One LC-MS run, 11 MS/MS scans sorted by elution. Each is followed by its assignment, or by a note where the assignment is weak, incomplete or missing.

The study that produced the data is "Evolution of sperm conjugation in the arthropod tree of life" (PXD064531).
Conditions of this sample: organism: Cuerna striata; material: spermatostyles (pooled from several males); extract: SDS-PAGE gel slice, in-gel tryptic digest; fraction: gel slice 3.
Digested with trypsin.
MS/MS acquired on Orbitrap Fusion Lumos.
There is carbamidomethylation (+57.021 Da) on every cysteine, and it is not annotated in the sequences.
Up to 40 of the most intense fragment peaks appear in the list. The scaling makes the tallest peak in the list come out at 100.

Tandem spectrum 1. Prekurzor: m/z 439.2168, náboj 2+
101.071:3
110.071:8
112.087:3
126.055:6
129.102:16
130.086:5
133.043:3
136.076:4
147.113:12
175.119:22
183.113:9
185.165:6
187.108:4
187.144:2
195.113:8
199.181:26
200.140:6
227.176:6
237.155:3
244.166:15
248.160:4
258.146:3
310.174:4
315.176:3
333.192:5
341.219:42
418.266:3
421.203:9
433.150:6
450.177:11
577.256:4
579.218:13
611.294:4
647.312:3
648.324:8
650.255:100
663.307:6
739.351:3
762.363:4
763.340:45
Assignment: ILAECDR at M+1 [99%]
Assigned peaks: 112.09 -> imm(R-NH3), 133.04 -> imm(C(cam)), 175.12 -> y1, 199.18 -> a2, 227.18 -> b2, 433.15 -> y3-NH3, 450.18 -> y3, 579.22 -> y4, 650.26 -> y5, 763.34 -> y6

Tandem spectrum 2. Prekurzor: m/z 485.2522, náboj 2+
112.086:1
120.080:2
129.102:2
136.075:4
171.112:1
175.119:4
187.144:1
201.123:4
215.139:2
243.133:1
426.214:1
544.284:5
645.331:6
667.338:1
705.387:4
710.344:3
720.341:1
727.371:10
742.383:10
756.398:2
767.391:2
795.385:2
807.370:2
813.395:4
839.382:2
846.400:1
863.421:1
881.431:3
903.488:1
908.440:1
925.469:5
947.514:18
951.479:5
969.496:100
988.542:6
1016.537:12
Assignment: LETLTSQR with a sodium ion in place of a proton (+21.982 Da); the site is not settled [30%]
Assigned peaks: 112.09 -> imm(R-NH3), 175.12 -> y1, 667.34 -> b6, 705.39 -> y6, 767.39 -> a7, 795.39 -> b7, 839.38 -> y7-NH3, 969.50 -> p

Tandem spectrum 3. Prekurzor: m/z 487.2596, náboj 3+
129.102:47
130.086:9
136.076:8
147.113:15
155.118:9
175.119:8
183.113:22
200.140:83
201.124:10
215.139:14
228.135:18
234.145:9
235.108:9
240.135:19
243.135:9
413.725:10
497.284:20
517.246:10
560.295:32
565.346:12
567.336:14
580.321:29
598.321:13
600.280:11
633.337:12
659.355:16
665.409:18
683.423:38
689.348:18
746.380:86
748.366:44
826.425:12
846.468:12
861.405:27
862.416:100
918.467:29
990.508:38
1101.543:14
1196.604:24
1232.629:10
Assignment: no reliable match

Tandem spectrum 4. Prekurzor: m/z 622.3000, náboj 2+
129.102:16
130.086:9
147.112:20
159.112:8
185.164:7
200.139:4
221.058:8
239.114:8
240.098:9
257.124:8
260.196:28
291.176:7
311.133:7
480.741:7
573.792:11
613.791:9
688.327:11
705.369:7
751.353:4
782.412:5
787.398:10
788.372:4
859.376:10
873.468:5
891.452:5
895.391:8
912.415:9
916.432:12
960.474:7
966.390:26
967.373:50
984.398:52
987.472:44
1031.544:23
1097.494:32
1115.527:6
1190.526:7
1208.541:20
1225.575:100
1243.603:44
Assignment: QQAEVYQDLK and a sodium ion in place of a proton (+21.982 Da), position not fixed by the fragments [90%]
Assigned peaks: 129.10 -> y1-H2O, 130.09 -> y1-NH3, 147.11 -> y1, 239.11 -> b2-H2O, 240.10 -> b2-NH3, 257.12 -> b2, 260.20 -> y2, 311.13 -> b3-NH3, 613.79 -> p-NH3++, 688.33 -> y5, 787.40 -> y6, 916.43 -> y7, 966.39 -> b8-H2O, 967.37 -> b8-NH3, 984.40 -> b8, 987.47 -> y8, 1097.49 -> b9, 1115.53 -> y9

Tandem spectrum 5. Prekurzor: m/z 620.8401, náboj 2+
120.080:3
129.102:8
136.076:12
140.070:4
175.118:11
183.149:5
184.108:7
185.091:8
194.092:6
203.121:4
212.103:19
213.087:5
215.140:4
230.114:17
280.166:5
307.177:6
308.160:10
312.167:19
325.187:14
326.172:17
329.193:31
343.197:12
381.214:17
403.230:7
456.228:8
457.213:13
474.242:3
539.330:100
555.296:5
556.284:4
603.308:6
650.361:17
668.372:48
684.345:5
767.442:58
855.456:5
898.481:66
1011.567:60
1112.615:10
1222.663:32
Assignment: no peptide assigned

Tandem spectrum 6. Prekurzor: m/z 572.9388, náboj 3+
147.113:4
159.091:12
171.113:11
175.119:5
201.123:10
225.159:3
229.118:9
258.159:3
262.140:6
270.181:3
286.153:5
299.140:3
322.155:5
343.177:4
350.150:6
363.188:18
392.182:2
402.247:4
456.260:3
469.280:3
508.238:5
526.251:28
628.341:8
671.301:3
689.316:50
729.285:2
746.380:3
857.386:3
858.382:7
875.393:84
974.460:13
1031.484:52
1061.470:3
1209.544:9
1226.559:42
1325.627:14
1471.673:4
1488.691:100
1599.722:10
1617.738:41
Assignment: VEYVPNYMAPEVQR plus a sodium ion in place of a proton (+21.982 Da), site not determined [90%]
Assigned peaks: 175.12 -> y1, 201.12 -> a2, 229.12 -> b2, 286.15 -> y2-NH3, 392.18 -> b3, 402.25 -> y3, 508.24 -> y8++, 1226.56 -> y10, 1325.63 -> y11, 1471.67 -> y12-NH3, 1488.69 -> y12, 1599.72 -> y13-H2O, 1617.74 -> y13

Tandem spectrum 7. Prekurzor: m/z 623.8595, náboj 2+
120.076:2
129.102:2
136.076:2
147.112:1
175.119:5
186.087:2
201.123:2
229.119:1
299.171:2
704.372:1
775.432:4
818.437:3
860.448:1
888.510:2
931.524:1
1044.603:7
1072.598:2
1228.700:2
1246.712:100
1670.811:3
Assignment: GQILPLSELVR with a sodium ion in place of a proton (+21.982 Da) (unlocalised) [40%]
Assigned peaks: 175.12 -> y1, 186.09 -> b2, 299.17 -> b3, 818.44 -> y7-NH3, 860.45 -> b8, 931.52 -> y8-NH3, 1044.60 -> y9-NH3, 1072.60 -> b10, 1246.71 -> p

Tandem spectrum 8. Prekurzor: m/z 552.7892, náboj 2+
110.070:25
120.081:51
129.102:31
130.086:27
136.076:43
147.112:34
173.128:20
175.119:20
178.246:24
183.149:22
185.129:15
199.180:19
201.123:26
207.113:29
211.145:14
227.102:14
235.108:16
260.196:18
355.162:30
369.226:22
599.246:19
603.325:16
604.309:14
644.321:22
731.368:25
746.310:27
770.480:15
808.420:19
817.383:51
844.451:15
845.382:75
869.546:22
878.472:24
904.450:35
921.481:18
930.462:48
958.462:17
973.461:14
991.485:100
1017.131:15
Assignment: LSFNDFVIK plus a sodium ion in place of a proton (+21.982 Da), site not determined [90%]
Assigned peaks: 120.08 -> imm(F), 129.10 -> y1-H2O, 130.09 -> y1-NH3, 147.11 -> y1, 173.13 -> a2, 201.12 -> b2, 207.11 -> int. SF-CO, 235.11 -> int. SF, 260.20 -> y2, 599.25 -> b5, 746.31 -> b6, 817.38 -> a7, 845.38 -> b7, 904.45 -> y7, 930.46 -> a8, 958.46 -> b8, 991.49 -> y8

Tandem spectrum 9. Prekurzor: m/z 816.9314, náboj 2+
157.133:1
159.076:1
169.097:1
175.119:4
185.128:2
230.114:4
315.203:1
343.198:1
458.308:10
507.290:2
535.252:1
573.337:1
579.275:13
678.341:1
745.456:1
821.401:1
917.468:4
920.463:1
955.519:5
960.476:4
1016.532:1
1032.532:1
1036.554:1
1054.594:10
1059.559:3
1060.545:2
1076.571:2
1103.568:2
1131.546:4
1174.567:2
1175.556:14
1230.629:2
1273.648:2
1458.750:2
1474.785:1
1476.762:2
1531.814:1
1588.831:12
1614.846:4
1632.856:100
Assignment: TGAIVDVPVGEDLLGR, carrying a sodium ion in place of a proton (+21.982 Da) at an undetermined site [90%]
Assigned peaks: 159.08 -> b2, 175.12 -> y1, 230.11 -> b3, 315.20 -> a4, 343.20 -> b4, 458.31 -> y4, 573.34 -> y5, 579.28 -> b6, 678.34 -> b7, 955.52 -> y9, 1054.59 -> y10, 1174.57 -> y11-NH3, 1175.56 -> b12, 1273.65 -> y12-NH3, 1458.75 -> b15, 1474.79 -> y14, 1531.81 -> y15, 1632.86 -> p

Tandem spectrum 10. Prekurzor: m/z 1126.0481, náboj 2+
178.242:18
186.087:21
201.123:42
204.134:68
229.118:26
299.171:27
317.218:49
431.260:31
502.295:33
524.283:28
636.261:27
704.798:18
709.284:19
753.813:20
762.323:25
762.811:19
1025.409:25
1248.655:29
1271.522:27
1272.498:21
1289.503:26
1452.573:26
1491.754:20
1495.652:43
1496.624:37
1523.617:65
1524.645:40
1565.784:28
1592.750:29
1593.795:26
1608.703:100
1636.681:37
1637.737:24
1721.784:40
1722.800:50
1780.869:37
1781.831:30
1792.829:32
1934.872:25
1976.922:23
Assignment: DLGGQSTTNEYTYAIIANLGK plus a sodium ion in place of a proton (+21.982 Da), site not determined [90%]
Assigned peaks: 186.09 -> int. GQ, 201.12 -> a2, 204.13 -> y2, 229.12 -> b2, 299.17 -> int. IAN, 317.22 -> y3, 431.26 -> y4, 502.30 -> y5, 1025.41 -> b10, 1271.52 -> b12-H2O, 1272.50 -> b12-NH3, 1289.50 -> b12, 1452.57 -> b13, 1491.75 -> y13, 1523.62 -> b14, 1608.70 -> a15, 1636.68 -> b15, 1780.87 -> y16, 1934.87 -> b18

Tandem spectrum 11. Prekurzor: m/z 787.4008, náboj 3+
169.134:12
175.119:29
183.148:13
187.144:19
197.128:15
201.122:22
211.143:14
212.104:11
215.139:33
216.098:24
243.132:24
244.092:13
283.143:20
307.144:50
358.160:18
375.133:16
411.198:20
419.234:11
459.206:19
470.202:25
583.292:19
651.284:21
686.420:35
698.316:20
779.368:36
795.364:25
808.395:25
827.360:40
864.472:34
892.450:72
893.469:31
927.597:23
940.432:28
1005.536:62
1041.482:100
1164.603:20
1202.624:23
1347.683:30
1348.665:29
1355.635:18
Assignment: KIMQDYLIGGTVTLEDLYCK [99%]
Assigned peaks: 187.14 -> int. TL-CO, 197.13 -> int. TL-H2O, 201.12 -> int. TV, 215.14 -> int. TL, 243.13 -> int. LE, 244.09 -> int. QD, 307.14 -> y2, 358.16 -> int. LED, 375.13 -> int. MQD, 459.21 -> int. TLED, 470.20 -> y3, 583.29 -> y4, 698.32 -> y5, 779.37 -> b6, 827.36 -> y6, 892.45 -> b7, 940.43 -> y7, 1005.54 -> b8, 1041.48 -> y8, 1202.62 -> b11-H2O, 1355.64 -> y12